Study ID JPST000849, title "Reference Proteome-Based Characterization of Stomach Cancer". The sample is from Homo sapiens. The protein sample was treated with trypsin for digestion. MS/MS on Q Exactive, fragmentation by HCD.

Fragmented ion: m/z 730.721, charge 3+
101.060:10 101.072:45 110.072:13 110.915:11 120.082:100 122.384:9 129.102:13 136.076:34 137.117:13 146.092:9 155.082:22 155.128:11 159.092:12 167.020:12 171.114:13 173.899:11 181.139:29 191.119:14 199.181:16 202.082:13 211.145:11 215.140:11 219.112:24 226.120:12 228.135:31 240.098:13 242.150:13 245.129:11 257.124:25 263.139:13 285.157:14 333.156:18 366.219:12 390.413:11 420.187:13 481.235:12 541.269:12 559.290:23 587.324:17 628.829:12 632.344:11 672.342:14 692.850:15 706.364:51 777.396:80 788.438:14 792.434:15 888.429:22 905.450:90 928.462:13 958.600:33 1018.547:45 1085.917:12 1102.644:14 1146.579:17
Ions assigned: 101.07 = imm. Q, 120.08 = imm. F, 136.08 = imm. Y, 181.14 = y1+, 191.12 = a2+, 202.08 = internal NS, 219.11 = b2+, 228.14 = internal VQ, 242.15 = internal QL, 257.12 = internal QQ, 285.16 = internal GVQ, 333.16 = b3+, 420.19 = b4+, 559.29 = y4+, 628.83 = y10-H2O++, 632.34 = b6+, 672.34 = b7-NH3+, 692.85 = y11-H2O++, 706.36 = y5+, 777.40 = y6+, 788.44 = b8+, 888.43 = y7-NH3+, 905.45 = y7+, 1018.55 = y8+, 1146.58 = y9+
Interpretation: FANSLVGVQQQLQAFNTYR[Label:13C(6)], 99%
Modifications: a heavy SILAC label on R19; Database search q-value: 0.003; From protein: Spectrin beta chain, non-erythrocytic 1 (SPTBN1, Q01082); Protein positions: 330-348; Order taken from the database: F1-A2, L5-V6, G7-V8, N16-Y18